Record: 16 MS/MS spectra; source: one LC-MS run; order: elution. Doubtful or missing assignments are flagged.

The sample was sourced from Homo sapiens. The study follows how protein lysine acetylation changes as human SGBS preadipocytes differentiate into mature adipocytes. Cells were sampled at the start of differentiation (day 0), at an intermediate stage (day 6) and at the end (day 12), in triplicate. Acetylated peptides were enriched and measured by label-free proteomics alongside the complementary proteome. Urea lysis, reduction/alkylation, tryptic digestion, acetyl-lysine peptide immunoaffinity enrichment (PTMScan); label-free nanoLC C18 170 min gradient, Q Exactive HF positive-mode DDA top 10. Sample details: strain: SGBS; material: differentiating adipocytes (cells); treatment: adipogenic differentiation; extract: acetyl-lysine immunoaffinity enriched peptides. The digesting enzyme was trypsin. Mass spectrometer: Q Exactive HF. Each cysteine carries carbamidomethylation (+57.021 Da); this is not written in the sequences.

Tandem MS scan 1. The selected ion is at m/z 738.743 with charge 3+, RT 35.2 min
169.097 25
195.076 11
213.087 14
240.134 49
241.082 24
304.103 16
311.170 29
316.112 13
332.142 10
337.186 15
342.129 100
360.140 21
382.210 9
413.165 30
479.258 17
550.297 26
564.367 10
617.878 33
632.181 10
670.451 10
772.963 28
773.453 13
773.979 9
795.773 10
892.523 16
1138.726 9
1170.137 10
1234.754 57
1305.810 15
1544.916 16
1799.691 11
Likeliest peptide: (ac)-SETAPAAPAAAPPAEK(ac)APVKKK
Assignment confidence: 0.55
Lower-ranked matches: (ac)-SETAPAAPAAAPPAEKAPVK(ac)KK (0.15); (ac)-SETAPAAPAAAPPAEKAPVKK(ac)K (0.15)
Positional isomers that this scan does not fully resolve.
Fragment ions (best match): 670.451 y6 | 1234.754 y11 | 617.878 y11^2 | 1544.916 y15 | 772.963 y15^2 | 892.523 y18^2 | 360.140 b3 | 241.082 b2-H2O | 342.129 b3-H2O | 413.165 b4-H2O | 332.142 a3 | 169.097 int(AP) | 240.134 int(APA) | 311.170 int(APAA) | 337.186 int(PAAP) | 479.258 int(PAAPAA)

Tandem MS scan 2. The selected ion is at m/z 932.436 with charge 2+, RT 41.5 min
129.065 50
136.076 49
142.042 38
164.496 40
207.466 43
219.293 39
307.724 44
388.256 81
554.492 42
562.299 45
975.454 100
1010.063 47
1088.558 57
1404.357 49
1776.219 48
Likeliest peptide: IAECSSQLAEEEEK(ac)AK
Assignment confidence: 0.50
Lower-ranked matches: IAECSSQLAEEEEKAK(ac) (0.10)
Positional isomers that this scan does not fully resolve.
Fragment ions (best match): 388.256 y3 | 975.454 y8 | 1088.558 y9

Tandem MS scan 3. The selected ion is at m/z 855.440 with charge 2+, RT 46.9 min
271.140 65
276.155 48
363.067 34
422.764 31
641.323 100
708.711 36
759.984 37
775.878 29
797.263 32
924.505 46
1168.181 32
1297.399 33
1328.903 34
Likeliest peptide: AAQASDLEK(ac)IHLDEK
Assignment confidence: 0.90
Lower-ranked matches: none found
Molecular formula: C73H120N20O27
Fragment ions: 276.155 y2 | 641.323 y5 | 924.505 y7 | 271.140 b3 | 775.878 y13-NH3^2

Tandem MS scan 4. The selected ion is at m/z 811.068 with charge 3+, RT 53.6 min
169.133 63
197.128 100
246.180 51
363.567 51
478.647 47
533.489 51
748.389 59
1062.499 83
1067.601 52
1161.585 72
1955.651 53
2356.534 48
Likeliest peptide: VPVPEDK(ac)YTAQVDAEEKEDVK
Assignment confidence: 0.60
Lower-ranked matches: none found
Fragment ions: 246.180 y2 | 1062.499 y9 | 1161.585 y10 | 197.128 b2 | 169.133 a2

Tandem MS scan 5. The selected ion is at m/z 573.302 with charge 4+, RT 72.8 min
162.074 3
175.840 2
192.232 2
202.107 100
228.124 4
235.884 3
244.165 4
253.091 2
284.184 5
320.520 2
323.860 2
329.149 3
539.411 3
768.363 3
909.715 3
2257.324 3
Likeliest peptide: AMLAKLQRTRANSM(ox)EGLMPR
Assignment confidence: 0.25
Lower-ranked matches: AMLAKLQRTRANSMEGLM(ox)PR (0.20); AM(ox)LAKLQRTRANSMEGLMPR (0.15)
Positional isomers that this scan does not fully resolve.
Fragment ions (best match): 202.107 y3^2

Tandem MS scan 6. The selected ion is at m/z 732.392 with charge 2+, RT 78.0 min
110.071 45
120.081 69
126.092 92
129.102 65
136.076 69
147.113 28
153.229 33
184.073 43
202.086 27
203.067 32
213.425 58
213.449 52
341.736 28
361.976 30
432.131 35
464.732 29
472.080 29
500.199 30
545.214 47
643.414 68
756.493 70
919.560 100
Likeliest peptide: DDSNLYINVK(ac)LK
Assignment confidence: 0.90
Lower-ranked matches: none found
Molecular formula: C65H106N16O22
Fragment ions: 147.113 y1 | 643.414 y5 | 756.493 y6 | 919.560 y7 | 432.131 b4 | 545.214 b5 | 129.102 y1-H2O | 203.067 a2 | 126.092 Imm-K(ac)-NH3 | 136.076 Imm-Y

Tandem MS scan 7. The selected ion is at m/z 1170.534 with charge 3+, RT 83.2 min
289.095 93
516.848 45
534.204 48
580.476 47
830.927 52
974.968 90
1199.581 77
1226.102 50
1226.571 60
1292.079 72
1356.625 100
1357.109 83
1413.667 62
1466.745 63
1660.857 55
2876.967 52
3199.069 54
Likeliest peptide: YSCQFIEMCLMVTADHGPAVSGAHNTIICAR
Assignment confidence: 0.60
Lower-ranked matches: none found
Fragment ions: 1199.581 y11 | 1466.745 y14 | 1660.857 y16 | 830.927 y16^2 | 1226.102 y23^2

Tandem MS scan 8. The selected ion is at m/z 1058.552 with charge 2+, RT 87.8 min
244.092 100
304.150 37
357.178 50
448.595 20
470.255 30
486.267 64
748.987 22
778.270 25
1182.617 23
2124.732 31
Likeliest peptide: DQLIYNLLK(ac)EEQTPQNK
Assignment confidence: 0.90
Lower-ranked matches: none found
Molecular formula: C93H150N24O32
Fragment ions: 486.267 y4 | 244.092 b2 | 357.178 b3 | 470.255 b4

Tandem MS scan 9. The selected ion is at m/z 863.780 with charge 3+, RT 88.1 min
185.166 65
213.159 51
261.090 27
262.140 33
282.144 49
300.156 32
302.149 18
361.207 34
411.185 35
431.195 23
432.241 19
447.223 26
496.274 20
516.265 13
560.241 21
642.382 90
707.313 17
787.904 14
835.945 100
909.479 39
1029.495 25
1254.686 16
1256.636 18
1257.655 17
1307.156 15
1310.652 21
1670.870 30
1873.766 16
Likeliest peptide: VLMEK(ac)EFPGFLENQKDPLAVDK
Assignment confidence: 0.90
Lower-ranked matches: none found
Molecular formula: C118H185N27O36S
Fragment ions: 262.140 y2 | 361.207 y3 | 432.241 y4 | 642.382 y6 | 1256.636 y11 | 1670.870 y15 | 835.945 y15^2 | 909.479 y16^2 | 213.159 b2 | 185.166 a2 | 261.090 int(ME) | 282.144 int(EK(ac)-H2O) | 300.156 int(EK(ac)) | 302.149 int(FPG) | 431.195 int(MEK(ac)) | 447.223 int(K(ac)EF) | 496.274 int(PLAVD) | 560.241 int(MEK(ac)E)

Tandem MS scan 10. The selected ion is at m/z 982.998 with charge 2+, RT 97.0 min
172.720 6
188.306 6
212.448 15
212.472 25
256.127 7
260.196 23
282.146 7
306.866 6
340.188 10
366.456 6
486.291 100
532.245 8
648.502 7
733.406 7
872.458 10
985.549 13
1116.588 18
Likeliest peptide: VSSFEEK(ac)MISDAIPELK
Assignment confidence: 0.90
Lower-ranked matches: none found
Molecular formula: C87H141N19O30S
Fragment ions: 260.196 y2 | 486.291 y4 | 872.458 y8 | 985.549 y9 | 1116.588 y10 | 256.127 b3-H2O | 532.245 b5-H2O

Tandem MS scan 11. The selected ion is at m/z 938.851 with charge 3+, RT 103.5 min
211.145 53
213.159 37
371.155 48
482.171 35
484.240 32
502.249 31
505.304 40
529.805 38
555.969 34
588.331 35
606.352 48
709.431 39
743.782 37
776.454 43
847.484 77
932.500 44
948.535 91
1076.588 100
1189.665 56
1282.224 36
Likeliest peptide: ISDSVLVDIKDTEPLIQTAK(ac)TTLGSK
Assignment confidence: 0.90
Lower-ranked matches: none found
Molecular formula: C123H212N30O44
Fragment ions: 505.304 y5 | 606.352 y6 | 776.454 y7 | 847.484 y8 | 948.535 y9 | 1076.588 y10 | 1189.665 y11 | 502.249 b5 | 588.331 y6-H2O | 529.805 y10-H2O^2 | 484.240 b5-H2O | 211.145 int(PL) | 213.159 int(VL)

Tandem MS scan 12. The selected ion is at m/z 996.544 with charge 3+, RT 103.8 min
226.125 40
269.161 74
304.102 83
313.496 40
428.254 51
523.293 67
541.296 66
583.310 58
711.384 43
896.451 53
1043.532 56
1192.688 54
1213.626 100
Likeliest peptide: EIQK(ac)LIKEPAPDSGLLGLFQGQNSLLH
Assignment confidence: 0.85
Lower-ranked matches: none found
Molecular formula: C135H219N35O41
Fragment ions: 269.161 y2 | 583.310 y5 | 711.384 y6 | 896.451 y8 | 1043.532 y9 | 1213.626 y11 | 541.296 b4 | 1192.688 b10 | 523.293 b4-H2O

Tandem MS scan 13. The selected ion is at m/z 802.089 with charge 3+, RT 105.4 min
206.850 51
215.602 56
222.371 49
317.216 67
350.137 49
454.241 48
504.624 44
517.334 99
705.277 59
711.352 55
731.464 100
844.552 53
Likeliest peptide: EVSDGIIAPGYEEEALTILSK(ac)K
Assignment confidence: 0.35
Lower-ranked matches: EVSDGIIAPGYEEEALTILSKK(ac) (0.20)
Positional isomers that this scan does not fully resolve.
Fragment ions (best match): 317.216 y2 | 517.334 y4 | 731.464 y6 | 844.552 y7 | 350.137 int(GYE) | 705.277 int(PGYEEE)

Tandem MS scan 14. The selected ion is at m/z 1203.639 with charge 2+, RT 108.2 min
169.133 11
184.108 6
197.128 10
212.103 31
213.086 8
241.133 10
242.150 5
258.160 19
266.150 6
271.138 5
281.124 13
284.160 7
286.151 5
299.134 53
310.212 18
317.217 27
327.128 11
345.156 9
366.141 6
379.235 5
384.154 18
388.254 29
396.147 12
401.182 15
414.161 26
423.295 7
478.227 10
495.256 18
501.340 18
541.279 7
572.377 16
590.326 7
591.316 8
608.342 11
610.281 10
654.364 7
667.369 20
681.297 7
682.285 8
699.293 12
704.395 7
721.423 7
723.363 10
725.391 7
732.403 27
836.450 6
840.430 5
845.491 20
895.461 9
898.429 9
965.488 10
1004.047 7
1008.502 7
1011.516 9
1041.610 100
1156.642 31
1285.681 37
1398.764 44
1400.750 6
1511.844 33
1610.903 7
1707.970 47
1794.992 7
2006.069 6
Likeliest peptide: WVDPNSPVLLEDPVLCALAK(ac)K
Assignment confidence: 0.95
Lower-ranked matches: none found
Molecular formula: C110H176N26O32S
Fragment ions: 317.217 y2 | 388.254 y3 | 501.340 y4 | 572.377 y5 | 732.403 y6 | 845.491 y7 | 1041.610 y9 | 1156.642 y10 | 1285.681 y11 | 1398.764 y12 | 1511.844 y13 | 1610.903 y14 | 1707.970 y15 | 1794.992 y16 | 2006.069 y18 | 286.151 b2 | 401.182 b3 | 1008.502 b9 | 681.297 b6-H2O | 682.285 b6-NH3 | 258.160 a2 | 169.133 int(PV-CO) | 184.108 int(PN-CO) | 197.128 int(PV) | 212.103 int(PN) | 213.086 int(DP) | 242.150 int(AK(ac)) | 266.150 int(SPV-H2O) | 281.124 int(PNS-H2O) | 284.160 int(SPV) | 299.134 int(PNS) | 310.212 int(PVL) | 327.128 int(DPN) | 345.156 int(LCA) | 414.161 int(DPNS) | 423.295 int(PVLL) | 495.256 int(PNSPV) | 541.279 int(PVLCA) | 608.342 int(PNSPVL) | 654.364 int(PVLCAL) | 667.369 int(PVLLED)

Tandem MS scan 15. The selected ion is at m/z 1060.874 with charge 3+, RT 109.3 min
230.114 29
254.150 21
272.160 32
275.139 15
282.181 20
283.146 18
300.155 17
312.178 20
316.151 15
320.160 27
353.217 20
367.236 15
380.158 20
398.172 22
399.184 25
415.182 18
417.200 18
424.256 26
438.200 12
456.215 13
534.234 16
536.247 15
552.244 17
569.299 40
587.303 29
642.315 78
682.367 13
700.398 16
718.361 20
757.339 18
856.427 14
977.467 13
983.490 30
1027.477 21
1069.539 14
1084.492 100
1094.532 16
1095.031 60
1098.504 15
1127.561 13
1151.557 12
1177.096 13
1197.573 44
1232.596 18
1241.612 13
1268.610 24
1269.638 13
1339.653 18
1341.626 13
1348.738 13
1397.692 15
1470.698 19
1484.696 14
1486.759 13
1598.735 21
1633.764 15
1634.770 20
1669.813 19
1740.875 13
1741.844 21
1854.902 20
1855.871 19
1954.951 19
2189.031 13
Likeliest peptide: SDITK(ac)LEVDAIVNAANSSLLGGGGVDGCIHR
Assignment confidence: 0.99
Lower-ranked matches: none found
Molecular formula: C133H222N40O48S
Fragment ions: 312.178 y2 | 642.315 y5 | 757.339 y6 | 1027.477 y10 | 1084.492 y11 | 1197.573 y12 | 1397.692 y14 | 1669.813 y17 | 1740.875 y18 | 1854.902 y19 | 977.467 y20^2 | 1069.539 y22^2 | 316.151 b3 | 417.200 b4 | 587.303 b5 | 700.398 b6 | 534.234 y11-NH3^2 | 1232.596 y25-NH3^2 | 399.184 b4-H2O | 569.299 b5-H2O | 682.367 b6-H2O | 254.150 int(TK(ac)-H2O) | 272.160 int(TK(ac)) | 300.155 int(DAI) | 415.182 int(EVDA)

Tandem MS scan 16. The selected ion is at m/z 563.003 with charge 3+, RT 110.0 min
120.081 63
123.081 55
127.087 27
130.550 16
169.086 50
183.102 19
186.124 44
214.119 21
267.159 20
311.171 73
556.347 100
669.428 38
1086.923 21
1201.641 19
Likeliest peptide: NVNIFK(ac)FIIPNVVK
Assignment confidence: 0.60
Lower-ranked matches: none found
Fragment ions: 556.347 y5 | 669.428 y6 | 214.119 b2 | 186.124 a2 | 311.171 int(PNV) | 120.081 Imm-F